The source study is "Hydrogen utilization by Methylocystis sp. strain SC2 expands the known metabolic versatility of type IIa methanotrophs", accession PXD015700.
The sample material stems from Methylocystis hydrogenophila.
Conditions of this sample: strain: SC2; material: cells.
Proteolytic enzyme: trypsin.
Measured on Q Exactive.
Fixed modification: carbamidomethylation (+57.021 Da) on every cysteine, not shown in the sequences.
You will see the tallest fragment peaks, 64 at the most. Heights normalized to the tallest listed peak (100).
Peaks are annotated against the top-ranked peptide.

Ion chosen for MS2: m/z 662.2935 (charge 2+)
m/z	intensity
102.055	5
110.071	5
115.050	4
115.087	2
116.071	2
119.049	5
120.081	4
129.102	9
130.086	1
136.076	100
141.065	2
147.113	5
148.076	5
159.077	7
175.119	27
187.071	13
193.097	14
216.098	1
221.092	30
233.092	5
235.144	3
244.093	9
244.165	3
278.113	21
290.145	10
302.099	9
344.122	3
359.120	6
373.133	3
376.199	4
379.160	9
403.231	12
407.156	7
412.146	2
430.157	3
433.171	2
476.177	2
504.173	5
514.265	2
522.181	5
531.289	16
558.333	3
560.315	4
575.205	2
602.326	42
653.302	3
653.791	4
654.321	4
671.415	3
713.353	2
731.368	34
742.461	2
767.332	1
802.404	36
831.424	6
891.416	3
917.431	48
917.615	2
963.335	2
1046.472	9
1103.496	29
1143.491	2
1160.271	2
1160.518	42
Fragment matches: 175.119 -> y1 +R, 290.145 -> y2 +D, 403.231 -> y3 +L, 531.289 -> y4 +Q, 602.326 -> y5 +A, 731.368 -> y6 +E, 802.404 -> y7 +A, 917.431 -> y8 +D, 1046.472 -> y9 +E, 1103.496 -> y10 +G, 1160.518 -> y11 +G, 221.092 -> b2 +YG, 278.113 -> b3 +G, 407.156 -> b4 +E, 522.181 -> b5 +D, 514.265 -> y4-NH3, 713.353 -> y6-H2O, 1143.491 -> y11-NH3, 504.173 -> b5-H2O, 575.205 -> b6-H2O, 193.097 -> a2, 379.160 -> a4, 115.050 -> internal GG, 159.077 -> internal GE-CO, 187.071 -> internal GE, 244.093 -> internal GGE, 302.099 -> internal GED, 359.120 -> internal GGED, 373.133 -> internal GEDA, 102.055 -> E immonium, 136.076 -> Y immonium
Plausible peptides:
* YGGEDAEAQLDR (high, 99%)
Theoretical neutral mass: 1322.5739 Da | Error: -1.1 ppm | Explained intensity: 84% | Backbone bonds with an ion: 11 of 11 | Source protein: Transcription-repair-coupling factor (mfd, A0A3G8M5L6) | Order taken from the database: none